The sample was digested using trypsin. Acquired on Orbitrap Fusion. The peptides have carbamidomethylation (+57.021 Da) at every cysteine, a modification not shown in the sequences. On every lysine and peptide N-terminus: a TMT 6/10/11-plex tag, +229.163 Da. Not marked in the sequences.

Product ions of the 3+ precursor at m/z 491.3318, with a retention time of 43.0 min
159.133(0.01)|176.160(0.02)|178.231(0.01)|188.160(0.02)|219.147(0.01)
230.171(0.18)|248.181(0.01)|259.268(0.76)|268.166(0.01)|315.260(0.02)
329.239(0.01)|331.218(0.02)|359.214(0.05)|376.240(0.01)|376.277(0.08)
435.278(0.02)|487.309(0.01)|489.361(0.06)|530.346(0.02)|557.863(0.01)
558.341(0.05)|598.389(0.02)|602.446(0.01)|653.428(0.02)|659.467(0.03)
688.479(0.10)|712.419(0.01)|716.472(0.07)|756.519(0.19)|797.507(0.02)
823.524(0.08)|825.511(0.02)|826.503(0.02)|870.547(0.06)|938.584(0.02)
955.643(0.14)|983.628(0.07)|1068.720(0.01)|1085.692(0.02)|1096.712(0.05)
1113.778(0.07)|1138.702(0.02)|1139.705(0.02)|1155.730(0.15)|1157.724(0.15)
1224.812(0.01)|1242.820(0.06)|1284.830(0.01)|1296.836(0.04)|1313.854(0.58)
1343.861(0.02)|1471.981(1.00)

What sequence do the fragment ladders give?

Precursor record: m/z 491.3318 | charge 3+ | neutral mass 1470.974 Da.

y ladder as read from the C-terminus, with water plus a proton (19.018) as the base:
y1 376.277: +357.259 = K(+229.16)
y2 489.361: +113.084 = L/I
y3 602.446: +113.085 = L/I
y4 659.467: +57.021 = G
y5 756.519: +97.052 = P
y6 1113.778: +357.259 = K(+229.16)
Gap from the last y ion to MH+: 358.20 = E with the terminal +229.16

b series, read from the N-terminus, beginning at a proton (1.007):
b1 359.214: +358.207 = E with the terminal +229.16
b2 716.472: +357.258 = K(+229.16)
b4 870.547: +154.075 = a gap, perhaps G + P
b5 983.628: +113.081 = L/I
b6 1096.712: +113.084 = L/I
Step from the last b ion to MH+ less water: 357.26 = K(+229.16)

Peptide: EKPGILK | calculated mass: 1470.974 Da. Note that the steps do not separate L from I.

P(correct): 99%
Peak assignments: cleaved tag 230.17 | a1 331.22 | b1 359.21 | y1 376.28 | y2 489.36 | y3 602.45 | y4 659.47 | a2 688.48 | b2 716.47 | y5 756.52 | b4 870.55 | b5 983.63 | a6 1068.72 | b6 1096.71 | y6 1113.78 | prec 1471.98